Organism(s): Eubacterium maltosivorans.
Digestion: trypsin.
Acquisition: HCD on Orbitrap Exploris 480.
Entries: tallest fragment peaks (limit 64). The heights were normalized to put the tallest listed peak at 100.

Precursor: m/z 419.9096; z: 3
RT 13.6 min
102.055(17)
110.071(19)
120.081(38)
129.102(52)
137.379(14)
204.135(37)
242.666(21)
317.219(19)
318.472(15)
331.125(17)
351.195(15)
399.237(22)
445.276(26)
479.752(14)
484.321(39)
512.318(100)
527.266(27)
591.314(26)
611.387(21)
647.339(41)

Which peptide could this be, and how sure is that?
LREIVDSGAIGK (prob. 0.99)

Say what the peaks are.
{"y2": 204.135, "y3": 317.219, "y5": 445.276, "y7": 647.339, "b3": 399.237, "b4": 512.318, "b5": 611.387, "y1-H2O": 129.102, "internal DSGA": 331.125, "Imm-E": 102.055}

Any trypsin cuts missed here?
1 (after R2).

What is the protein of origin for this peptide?
Gfo/Idh/MocA family oxidoreductase (CPZ25_003005, A0A4P9C6W1), residues 133 to 144.

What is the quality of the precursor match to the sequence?
The m/z calculates to 419.9102, so the error is -1.5 ppm.